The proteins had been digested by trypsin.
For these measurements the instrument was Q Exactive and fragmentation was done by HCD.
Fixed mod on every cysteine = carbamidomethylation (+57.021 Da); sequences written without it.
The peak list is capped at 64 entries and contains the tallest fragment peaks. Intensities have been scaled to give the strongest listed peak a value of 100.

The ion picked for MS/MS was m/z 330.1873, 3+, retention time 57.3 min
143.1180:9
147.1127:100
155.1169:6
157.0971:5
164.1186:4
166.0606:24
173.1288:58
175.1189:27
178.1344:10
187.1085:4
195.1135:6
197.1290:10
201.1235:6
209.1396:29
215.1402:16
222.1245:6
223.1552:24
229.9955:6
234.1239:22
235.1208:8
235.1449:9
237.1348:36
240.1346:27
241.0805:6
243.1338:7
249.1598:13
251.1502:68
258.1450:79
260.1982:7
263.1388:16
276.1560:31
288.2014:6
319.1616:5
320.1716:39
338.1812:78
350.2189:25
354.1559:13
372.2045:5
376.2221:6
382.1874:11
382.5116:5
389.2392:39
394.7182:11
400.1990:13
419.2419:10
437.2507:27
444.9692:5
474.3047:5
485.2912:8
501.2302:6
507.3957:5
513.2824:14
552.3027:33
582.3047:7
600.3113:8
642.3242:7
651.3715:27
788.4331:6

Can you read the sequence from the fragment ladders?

The precursor m/z of 330.1873 at charge 3+ translates to a neutral mass of 987.540 Da.

y series (read from the C-terminus; start 19.018, water plus a proton):
y1 147.1127: +128.0949 = K
y2 276.1560: +129.0433 = E
y3 389.2392: +113.0832 = L/I
y4 552.3027: +163.0635 = Y
y5 651.3715: +99.0688 = V
y6 788.4331: +137.0616 = H
Spacing between the final y ion and MH+: 200.11 = perhaps L/I + S, or T + V (order unknown)

From a start of one proton (1.007), the b ions read from the N-terminal end:
b2 201.1235: +200.1162 = perhaps L/I + S, or T + V (order unknown)
b3 338.1812: +137.0577 = H
b4 437.2507: +99.0695 = V
b5 600.3113: +163.0606 = Y
What is left from the last b ion to MH+ less water: 370.23 = an unread stretch

These singly charged ions give only part of the sequence: [gap 200.1162]HVYLEK. Read L as L or I.

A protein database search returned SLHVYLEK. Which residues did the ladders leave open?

SL weighs 200.116, for the gap of 200.1162.
The peptide's calculated mass is 987.539 Da.

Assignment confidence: high
Identified fragments:
147.1127: y1
276.1560: y2
389.2392: y3
552.3027: y4
651.3715: y5
788.4331: y6
394.7182: y6(2+)
201.1235: b2
338.1812: b3
437.2507: b4
600.3113: b5
258.1450: y2-18
320.1716: b3-18
419.2419: b4-18
582.3047: b5-18
173.1288: a2
209.1396: int(HV-28)
215.1402: int(LE-28)
223.1552: int(LH-28)
235.1449: int(VY-28)
237.1348: int(HV)
243.1338: int(LE)
251.1502: int(LH)
263.1388: int(VY)
350.2189: int(LHV)
376.2221: int(VYL)
400.1990: int(HVY)
513.2824: int(LHVY)